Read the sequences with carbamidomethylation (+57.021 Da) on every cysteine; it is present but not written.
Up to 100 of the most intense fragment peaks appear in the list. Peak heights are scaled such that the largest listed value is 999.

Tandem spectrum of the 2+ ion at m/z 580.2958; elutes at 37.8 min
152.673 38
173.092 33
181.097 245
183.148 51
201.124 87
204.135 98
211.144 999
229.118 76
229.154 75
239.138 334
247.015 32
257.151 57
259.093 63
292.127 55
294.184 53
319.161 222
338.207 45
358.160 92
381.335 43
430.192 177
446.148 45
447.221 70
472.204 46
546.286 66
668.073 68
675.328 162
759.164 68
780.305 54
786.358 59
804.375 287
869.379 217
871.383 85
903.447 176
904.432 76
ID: [Acetyl]-TIVEEVQDGK
Chance of being right: 0.99
Chemical formula: C49H82N12O20
Monoisotopic mass: 1158.5768 Da
Share of listed intensity explained: 50%
Backbone bonds with an ion: 7 of 9
Protein: Keratin, type I cytoskeletal 17 (KRT17, Q04695)
Protein positions: 410-419
Species: Homo sapiens
Observed mass: 1158.577 Da
Labelled peaks: int(VE-CO) (201.124); y2 (204.135); int(VE) (229.118); a2 (229.154); b2-H2O (239.138); b2 (257.151); int(EE) (259.093); y3 (319.161); b3-H2O (338.207); int(VEE) (358.160); y4-NH3 (430.192); y4 (447.221); int(EVQD) (472.204); y5 (546.286); y6 (675.328); y7-H2O (786.358); y7 (804.375); y8 (903.447)

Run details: Organism of origin: Homo sapiens. Conditions of this sample: strain: A431; material: epidermoid carcinoma cells. Digestion enzyme: trypsin. Precursor fragmentation: HCD.